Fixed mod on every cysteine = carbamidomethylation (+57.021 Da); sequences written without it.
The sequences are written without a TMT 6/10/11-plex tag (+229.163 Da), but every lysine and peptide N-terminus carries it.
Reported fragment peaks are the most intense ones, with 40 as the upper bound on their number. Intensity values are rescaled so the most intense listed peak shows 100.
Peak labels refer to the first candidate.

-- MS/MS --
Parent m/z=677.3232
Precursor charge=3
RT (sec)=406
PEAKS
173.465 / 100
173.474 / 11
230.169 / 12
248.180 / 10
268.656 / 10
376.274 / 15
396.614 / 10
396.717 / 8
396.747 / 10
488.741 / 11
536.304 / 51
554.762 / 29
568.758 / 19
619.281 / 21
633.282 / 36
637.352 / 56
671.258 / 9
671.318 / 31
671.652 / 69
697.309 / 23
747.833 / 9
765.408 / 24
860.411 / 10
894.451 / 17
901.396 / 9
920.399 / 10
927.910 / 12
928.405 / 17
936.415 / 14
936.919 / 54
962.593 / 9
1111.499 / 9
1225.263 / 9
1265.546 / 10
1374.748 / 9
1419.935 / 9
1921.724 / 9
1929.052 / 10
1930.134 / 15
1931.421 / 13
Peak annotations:
230.169: tag ion
268.656: y2 2+
376.274: y1
488.741: b8 2+
536.304: y2
568.758: b9 2+
633.282: b10 2+
637.352: y3
671.318: parent-H2O 3+
671.652: parent-NH3 3+
697.309: b11 2+
747.833: b12 2+
765.408: y4
894.451: y5
1111.499: y7
1265.546: b10
Top candidate: RAGSGCTGCEQTCK [0.99]
Elemental formula: C73[13C]8H138N24[15N]2O28S3; Theoretical neutral mass: 2028.9545 Da; Explained intensity: 49%; Cleavages seen: 7 of 13; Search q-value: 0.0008; Protein: lytic cellulose monooxygenase (C4-dehydrogenating) (CTHT_0022130, G0S408); Position in protein: 247-260; Protein's organism: Chaetomium thermophilum; Stretches of unproven order: R1-T7

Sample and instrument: Sample from Thermochaetoides thermophila. Sample conditions: strain: CGMCC 3.17990; material: mycelium; medium: CCM medium; time: 3 days growth; temperature: 30, 50 and 55 °C mixed in one TMT set; fraction: 2. Proteins were subjected to digestion with trypsin. Recorded with HCD fragmentation (instrument: Q Exactive Plus).